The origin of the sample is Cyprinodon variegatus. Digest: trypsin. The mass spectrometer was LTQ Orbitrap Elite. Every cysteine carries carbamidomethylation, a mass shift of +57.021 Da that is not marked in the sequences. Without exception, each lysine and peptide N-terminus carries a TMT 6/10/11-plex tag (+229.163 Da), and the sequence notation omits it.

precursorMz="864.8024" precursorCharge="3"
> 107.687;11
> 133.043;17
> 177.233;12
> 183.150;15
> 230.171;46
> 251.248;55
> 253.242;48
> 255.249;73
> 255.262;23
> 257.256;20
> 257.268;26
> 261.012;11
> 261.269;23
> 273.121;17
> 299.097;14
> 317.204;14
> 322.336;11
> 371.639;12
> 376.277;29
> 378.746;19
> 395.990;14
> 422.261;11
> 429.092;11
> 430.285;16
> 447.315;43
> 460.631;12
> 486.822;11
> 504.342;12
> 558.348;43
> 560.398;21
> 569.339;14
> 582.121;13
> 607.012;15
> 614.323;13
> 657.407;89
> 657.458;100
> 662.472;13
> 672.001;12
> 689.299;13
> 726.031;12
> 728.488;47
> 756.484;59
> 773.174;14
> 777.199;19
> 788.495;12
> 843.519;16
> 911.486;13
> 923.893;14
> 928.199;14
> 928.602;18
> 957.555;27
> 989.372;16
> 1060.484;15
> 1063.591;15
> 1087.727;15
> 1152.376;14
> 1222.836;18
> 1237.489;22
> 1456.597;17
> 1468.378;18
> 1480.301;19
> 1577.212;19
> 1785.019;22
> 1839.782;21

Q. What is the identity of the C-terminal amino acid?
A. K = lysine.

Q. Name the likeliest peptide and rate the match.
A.
1. SLQVVSNASCTTNCLAPLAK	confident, 99%

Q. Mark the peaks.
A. 133.043: C(cam) immonium | 230.171: cleaved tag | 273.121: int(SNA) | 317.204: b1 | 376.277: y1 | 430.285: b2 | 447.315: y2 | 558.348: b3 | 560.398: y3 | 657.407: b4 | 657.458: y4 | 728.488: y5 | 756.484: b5 | 843.519: b6 | 957.555: b7

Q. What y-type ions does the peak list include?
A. y1, y2, y3, y4 and y5.

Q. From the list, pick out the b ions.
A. b1, b2, b3, b4, b5, b6 and b7.